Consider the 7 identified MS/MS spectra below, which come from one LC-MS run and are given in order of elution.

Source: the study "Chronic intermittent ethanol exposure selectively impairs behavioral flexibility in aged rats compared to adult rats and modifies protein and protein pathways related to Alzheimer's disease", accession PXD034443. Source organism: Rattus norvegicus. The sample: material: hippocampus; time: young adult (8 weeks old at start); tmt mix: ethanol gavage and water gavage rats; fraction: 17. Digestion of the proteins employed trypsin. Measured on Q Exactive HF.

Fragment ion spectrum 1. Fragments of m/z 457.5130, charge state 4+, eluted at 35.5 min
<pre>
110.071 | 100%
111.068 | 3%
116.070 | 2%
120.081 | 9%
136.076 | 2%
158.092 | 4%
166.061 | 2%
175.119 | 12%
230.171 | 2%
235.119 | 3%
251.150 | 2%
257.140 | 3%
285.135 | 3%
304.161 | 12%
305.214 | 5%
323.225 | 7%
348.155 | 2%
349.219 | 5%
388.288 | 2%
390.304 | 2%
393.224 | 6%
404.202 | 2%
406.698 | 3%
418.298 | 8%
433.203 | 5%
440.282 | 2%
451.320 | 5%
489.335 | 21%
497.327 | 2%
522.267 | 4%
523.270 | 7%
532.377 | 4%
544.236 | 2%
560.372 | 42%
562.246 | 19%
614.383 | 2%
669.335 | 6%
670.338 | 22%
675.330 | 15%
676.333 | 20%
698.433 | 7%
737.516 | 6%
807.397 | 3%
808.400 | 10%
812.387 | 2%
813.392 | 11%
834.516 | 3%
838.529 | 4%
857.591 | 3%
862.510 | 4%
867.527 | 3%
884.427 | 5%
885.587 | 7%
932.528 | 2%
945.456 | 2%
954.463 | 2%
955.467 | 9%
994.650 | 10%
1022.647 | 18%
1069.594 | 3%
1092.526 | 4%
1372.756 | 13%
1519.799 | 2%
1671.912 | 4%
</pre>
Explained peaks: {"immonium H": 110.071, "immonium F": 120.081, "y1-NH3": 158.092, "y1": 175.119, "whole tag": 305.214, "int(FEA)": 348.155, "y3": 393.224, "y4": 522.267, "y5": 669.335, "b1": 737.516}
Suggested sequence: [+304.2071]-K[+304.2071]FHHFEAFR
Confidence in the match: very likely
Chemical formula: C75[13C]14H129N19[15N]4O18
Calculated monoisotopic mass: 1826.0237 Da
Intensity explained: 30%
Backbone bonds with an ion: 5 of 8
Precursor neutral mass: 1826.023 Da
Order not shown by the fragments: F2-H4, A7-F8

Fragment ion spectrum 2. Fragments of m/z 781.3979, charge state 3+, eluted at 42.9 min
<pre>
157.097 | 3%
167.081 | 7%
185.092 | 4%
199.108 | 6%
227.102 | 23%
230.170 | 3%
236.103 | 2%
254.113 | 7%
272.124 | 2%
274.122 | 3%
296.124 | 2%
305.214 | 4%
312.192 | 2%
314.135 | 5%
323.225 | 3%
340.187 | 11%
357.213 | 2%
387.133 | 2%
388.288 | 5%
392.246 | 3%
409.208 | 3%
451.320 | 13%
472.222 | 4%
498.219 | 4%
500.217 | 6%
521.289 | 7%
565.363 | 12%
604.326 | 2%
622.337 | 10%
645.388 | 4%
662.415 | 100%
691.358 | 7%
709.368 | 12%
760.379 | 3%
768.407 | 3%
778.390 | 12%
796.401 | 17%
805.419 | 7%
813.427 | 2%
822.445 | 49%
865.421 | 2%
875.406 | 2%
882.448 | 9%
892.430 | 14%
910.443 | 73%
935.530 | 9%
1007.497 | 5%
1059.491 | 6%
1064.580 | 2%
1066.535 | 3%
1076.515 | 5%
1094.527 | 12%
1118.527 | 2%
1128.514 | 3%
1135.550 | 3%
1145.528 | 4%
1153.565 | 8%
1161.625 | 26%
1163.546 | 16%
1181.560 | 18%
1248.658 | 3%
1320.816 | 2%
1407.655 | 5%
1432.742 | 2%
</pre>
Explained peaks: {"int(PS-CO)": 157.097, "int(PS-H2O)": 167.081, "int(PS)": 185.092, "int(PE-CO)": 199.108, "int(PE)": 227.102, "int(PSS-H2O)": 254.113, "int(PSS)": 272.124, "int(IC[+57.0215])": 274.122, "int(SPE-H2O)": 296.124, "whole tag": 305.214, "int(SPE)": 314.135, "int(PEI)": 340.187, "b1": 392.246, "y1": 451.320, "int(PSSPE)": 498.219, "int(PEIC[+57.0215])": 500.217, "b2": 521.289, "y2": 565.363, "b3-H2O": 604.326, "b3": 622.337, "y3-NH3": 645.388, "y3": 662.415, "b4-H2O": 691.358, "b4": 709.368, "a5": 768.407, "b5-H2O": 778.390, "b5": 796.401, "y4-NH3": 805.419, "y4": 822.445, "a6": 882.448, "b6-H2O": 892.430, "b6": 910.443, "y5": 935.530, "b7": 1007.497, "y6": 1064.580, "a8": 1066.535, "b8-H2O": 1076.515, "b8": 1094.527, "a9": 1153.565, "y7": 1161.625, "b9-H2O": 1163.546, "b9": 1181.560, "y8": 1248.658, "b11": 1407.655, "y10": 1432.742}
Suggested sequence: [+304.2071]-SETSSNPSSPEIC[+57.0215]PNK[+304.2071]
Confidence in the match: near certain
Chemical formula: C85[13C]14H162N22[15N]4O36S
Calculated monoisotopic mass: 2341.1717 Da
Intensity explained: 91%
Backbone bonds with an ion: 15 of 15
Precursor neutral mass: 2341.172 Da
Order not shown by the fragments: none

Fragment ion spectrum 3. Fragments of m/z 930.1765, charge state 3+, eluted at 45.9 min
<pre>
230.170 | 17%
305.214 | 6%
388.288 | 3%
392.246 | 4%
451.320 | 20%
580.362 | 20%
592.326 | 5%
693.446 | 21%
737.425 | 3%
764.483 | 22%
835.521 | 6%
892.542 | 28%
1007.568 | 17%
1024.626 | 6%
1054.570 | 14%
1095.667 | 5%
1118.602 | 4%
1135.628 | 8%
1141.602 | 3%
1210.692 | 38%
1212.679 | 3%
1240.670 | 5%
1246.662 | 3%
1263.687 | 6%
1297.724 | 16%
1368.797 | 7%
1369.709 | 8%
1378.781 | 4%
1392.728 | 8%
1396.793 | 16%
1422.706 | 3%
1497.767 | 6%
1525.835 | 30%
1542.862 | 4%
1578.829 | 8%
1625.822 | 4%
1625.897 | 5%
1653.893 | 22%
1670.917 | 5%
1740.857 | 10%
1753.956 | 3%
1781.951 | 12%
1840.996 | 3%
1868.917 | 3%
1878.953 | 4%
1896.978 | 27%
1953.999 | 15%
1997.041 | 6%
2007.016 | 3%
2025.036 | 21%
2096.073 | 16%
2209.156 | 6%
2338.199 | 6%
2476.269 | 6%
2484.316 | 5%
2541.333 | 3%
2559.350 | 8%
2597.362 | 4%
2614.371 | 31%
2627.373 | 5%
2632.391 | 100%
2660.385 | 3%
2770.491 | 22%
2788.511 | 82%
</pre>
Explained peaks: {"whole tag": 305.214, "b1": 392.246, "y1": 451.320, "y2": 580.362, "b3": 592.326, "y3": 693.446, "y4": 764.483, "y5": 835.521, "y6": 892.542, "y7": 1007.568, "b4": 1024.626, "b5": 1095.667, "y8-NH3": 1118.602, "y8": 1135.628, "b6": 1210.692, "y9-NH3": 1246.662, "y9": 1263.687, "b7": 1297.724, "a8": 1368.797, "b8-H2O": 1378.781, "y10": 1392.728, "b8": 1396.793, "b9": 1525.835, "y12": 1578.829, "a10": 1625.897, "b10": 1653.893, "a11": 1753.956, "b11": 1781.951, "b12-H2O": 1878.953, "b12": 1896.978, "b13": 1953.999, "a14": 1997.041, "b14-H2O": 2007.016, "b14": 2025.036, "b15": 2096.073, "b16": 2209.156, "b17": 2338.199, "precursor": 2788.511}
Suggested sequence: [+304.2071]-SAEK[+304.2071]ADSVEQQDGAALEK[+304.2071]
Confidence in the match: near certain
Chemical formula: C100[13C]21H201N25[15N]6O42
Calculated monoisotopic mass: 2787.5072 Da
Intensity explained: 66%
Backbone bonds with an ion: 16 of 17
Precursor neutral mass: 2787.508 Da
Order not shown by the fragments: A2-E3

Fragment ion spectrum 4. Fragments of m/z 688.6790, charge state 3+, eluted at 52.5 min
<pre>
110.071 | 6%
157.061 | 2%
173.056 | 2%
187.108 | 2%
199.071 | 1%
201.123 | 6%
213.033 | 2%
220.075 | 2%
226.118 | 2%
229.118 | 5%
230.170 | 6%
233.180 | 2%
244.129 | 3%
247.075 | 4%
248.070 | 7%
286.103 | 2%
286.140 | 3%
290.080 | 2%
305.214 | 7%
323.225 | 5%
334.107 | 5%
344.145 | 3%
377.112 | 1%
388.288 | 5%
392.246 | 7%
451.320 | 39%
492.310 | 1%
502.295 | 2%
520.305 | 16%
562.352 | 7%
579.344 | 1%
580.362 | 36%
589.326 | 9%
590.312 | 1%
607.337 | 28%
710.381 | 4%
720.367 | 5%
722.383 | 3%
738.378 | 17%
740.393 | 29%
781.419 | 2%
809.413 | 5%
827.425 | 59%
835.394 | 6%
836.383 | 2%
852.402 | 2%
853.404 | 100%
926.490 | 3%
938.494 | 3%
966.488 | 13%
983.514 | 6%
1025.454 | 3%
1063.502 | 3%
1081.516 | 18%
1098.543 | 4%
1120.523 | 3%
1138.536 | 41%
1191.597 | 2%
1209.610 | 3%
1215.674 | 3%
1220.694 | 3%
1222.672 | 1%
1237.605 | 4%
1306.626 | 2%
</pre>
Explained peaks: {"int(DG)": 173.056, "int(VS)": 187.108, "int(DI-CO)": 201.123, "int(SC[+57.0215]-CO)": 220.075, "int(GVS-H2O)": 226.118, "int(DI)": 229.118, "int(GVS)": 244.129, "int(MD)": 247.075, "int(SC[+57.0215])": 248.070, "int(IDG)": 286.140, "int(C[+57.0215]E)": 290.080, "whole tag": 305.214, "int(SMD)": 334.107, "int(DID)": 344.145, "int(SC[+57.0215]E)": 377.112, "b1": 392.246, "y1": 451.320, "a2": 492.310, "b2-H2O": 502.295, "b2": 520.305, "y2-H2O": 562.352, "a3": 579.344, "y2": 580.362, "b3-H2O": 589.326, "b3-NH3": 590.312, "b3": 607.337, "a4": 710.381, "b4-H2O": 720.367, "y3-H2O": 722.383, "b4": 738.378, "y3": 740.393, "y4-H2O": 809.413, "y4": 827.425, "b5-H2O": 835.394, "b5-NH3": 836.383, "b5": 853.404, "y5": 926.490, "a6": 938.494, "b6": 966.488, "y6": 983.514, "b7-H2O": 1063.502, "b7": 1081.516, "y7": 1098.543, "b8-H2O": 1120.523, "b8": 1138.536, "a9": 1209.610, "b9": 1237.605, "b10-H2O": 1306.626}
Suggested sequence: [+304.2071]-SQSMDIDGVSC[+57.0215]EK[+304.2071]
Confidence in the match: near certain
Chemical formula: C72[13C]14H144N18[15N]4O31S2
Calculated monoisotopic mass: 2063.0160 Da
Intensity explained: 92%
Backbone bonds with an ion: 12 of 12
Precursor neutral mass: 2063.015 Da
Order not shown by the fragments: none

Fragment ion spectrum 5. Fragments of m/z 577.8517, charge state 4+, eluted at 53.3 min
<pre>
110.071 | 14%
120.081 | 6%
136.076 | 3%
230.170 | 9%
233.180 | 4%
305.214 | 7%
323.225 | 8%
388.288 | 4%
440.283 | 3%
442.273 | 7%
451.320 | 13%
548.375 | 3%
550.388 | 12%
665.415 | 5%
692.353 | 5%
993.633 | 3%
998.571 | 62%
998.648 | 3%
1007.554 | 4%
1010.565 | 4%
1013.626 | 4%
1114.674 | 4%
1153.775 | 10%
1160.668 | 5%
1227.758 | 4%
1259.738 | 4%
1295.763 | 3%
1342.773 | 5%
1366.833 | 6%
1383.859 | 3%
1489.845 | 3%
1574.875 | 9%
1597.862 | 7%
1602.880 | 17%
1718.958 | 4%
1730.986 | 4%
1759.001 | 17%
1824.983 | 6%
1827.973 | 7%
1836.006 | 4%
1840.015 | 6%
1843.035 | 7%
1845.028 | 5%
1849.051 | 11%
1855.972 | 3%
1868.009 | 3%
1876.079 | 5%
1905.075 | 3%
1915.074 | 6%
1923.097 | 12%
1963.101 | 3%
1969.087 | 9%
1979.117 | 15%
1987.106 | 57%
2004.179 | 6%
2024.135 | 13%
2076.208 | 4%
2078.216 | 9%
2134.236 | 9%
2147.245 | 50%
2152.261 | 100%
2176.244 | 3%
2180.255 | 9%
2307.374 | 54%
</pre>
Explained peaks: {"immonium F": 120.081, "immonium Y": 136.076, "whole tag": 305.214, "y1": 451.320, "y2": 550.388, "y3": 665.415, "b3": 1013.626, "b4": 1114.674, "b5": 1227.758, "y8": 1295.763, "b6-NH3": 1366.833, "b6": 1383.859, "b9": 1759.001}
Suggested sequence: [+304.2071]-FK[+304.2071]ETLRPYDVK[+304.2071]
Confidence in the match: very likely
Chemical formula: C89[13C]21H177N19[15N]6O27
Calculated monoisotopic mass: 2307.3772 Da
Intensity explained: 12%
Backbone bonds with an ion: 7 of 10
Precursor neutral mass: 2307.378 Da
Order not shown by the fragments: F1-E3, P7-Y8

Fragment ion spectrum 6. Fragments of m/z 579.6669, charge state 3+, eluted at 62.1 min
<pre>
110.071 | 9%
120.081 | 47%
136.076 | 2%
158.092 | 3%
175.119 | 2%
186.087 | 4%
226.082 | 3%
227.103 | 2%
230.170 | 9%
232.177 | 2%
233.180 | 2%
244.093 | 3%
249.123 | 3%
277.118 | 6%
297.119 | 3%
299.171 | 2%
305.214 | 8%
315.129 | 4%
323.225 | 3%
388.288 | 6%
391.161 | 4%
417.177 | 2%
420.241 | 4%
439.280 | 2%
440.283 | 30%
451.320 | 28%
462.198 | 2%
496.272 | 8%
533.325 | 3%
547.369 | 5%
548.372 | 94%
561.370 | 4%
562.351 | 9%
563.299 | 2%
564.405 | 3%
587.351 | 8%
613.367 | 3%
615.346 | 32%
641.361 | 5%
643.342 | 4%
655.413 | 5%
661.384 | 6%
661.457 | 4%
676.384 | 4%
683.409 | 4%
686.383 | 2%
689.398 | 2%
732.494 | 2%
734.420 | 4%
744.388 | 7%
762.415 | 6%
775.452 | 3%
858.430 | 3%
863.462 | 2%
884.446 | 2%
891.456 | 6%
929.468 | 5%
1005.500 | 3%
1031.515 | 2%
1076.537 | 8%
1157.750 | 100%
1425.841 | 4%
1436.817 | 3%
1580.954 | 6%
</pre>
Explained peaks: {"immonium F": 120.081, "immonium Y": 136.076, "int(NA-CO)": 158.092, "int(NA)": 186.087, "int(EN-H2O)": 226.082, "int(EN)": 244.093, "int(FE-CO)": 249.123, "int(FE)": 277.118, "int(ENA-H2O)": 297.119, "int(NAL)": 299.171, "whole tag": 305.214, "int(ENA)": 315.129, "int(FEN)": 391.161, "y1": 451.320, "int(FENA)": 462.198, "y2": 548.372, "a2": 587.351, "b2": 615.346, "y3": 661.457, "y4": 732.494, "a3": 734.420, "b3": 762.415, "a4": 863.462, "b4": 891.456, "b5": 1005.500, "b6": 1076.537}
Suggested sequence: [+304.2071]-FYFENALPK[+304.2071]
Confidence in the match: near certain
Chemical formula: C72[13C]14H127N13[15N]4O20
Calculated monoisotopic mass: 1735.9794 Da
Intensity explained: 51%
Backbone bonds with an ion: 7 of 8
Precursor neutral mass: 1735.979 Da
Order not shown by the fragments: F1-Y2

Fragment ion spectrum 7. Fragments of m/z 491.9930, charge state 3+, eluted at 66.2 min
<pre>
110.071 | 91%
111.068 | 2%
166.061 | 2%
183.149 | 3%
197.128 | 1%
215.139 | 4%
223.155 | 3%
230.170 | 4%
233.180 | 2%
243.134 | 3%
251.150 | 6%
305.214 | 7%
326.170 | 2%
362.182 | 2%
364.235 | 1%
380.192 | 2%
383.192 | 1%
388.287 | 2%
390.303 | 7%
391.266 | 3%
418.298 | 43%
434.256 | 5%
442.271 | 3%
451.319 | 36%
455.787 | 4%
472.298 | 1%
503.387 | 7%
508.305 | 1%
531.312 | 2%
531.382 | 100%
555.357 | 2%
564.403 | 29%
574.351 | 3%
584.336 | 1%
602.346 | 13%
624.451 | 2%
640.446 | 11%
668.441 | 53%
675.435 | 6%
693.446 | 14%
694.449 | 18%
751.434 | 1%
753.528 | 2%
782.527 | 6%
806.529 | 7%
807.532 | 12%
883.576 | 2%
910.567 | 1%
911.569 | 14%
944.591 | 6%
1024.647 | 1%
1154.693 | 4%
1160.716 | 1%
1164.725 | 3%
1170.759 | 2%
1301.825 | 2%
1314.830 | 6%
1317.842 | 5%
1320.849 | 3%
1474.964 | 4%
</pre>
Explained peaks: {"immonium H": 110.071, "int(LE-CO)": 215.139, "int(IH-CO)": 223.155, "int(LE)": 243.134, "int(IH)": 251.150, "whole tag": 305.214, "int(HLE-H2O)": 362.182, "int(IHL)": 364.235, "int(HLE)": 380.192, "a1": 390.303, "b4(2+)": 391.266, "b1": 418.298, "y1": 451.319, "b5(2+)": 455.787, "y5(2+)": 472.298, "a2": 503.387, "b2": 531.382, "y2": 564.403, "a3": 640.446, "b3": 668.441, "y3-H2O": 675.435, "y3": 693.446, "y4": 806.529, "b5": 910.567}
Suggested sequence: [+304.2071]-LIHLEIK[+304.2071]
Confidence in the match: very likely
Chemical formula: C57[13C]14H122N12[15N]4O16
Calculated monoisotopic mass: 1472.9576 Da
Intensity explained: 76%
Backbone bonds with an ion: 6 of 6
Precursor neutral mass: 1472.957 Da
Order not shown by the fragments: none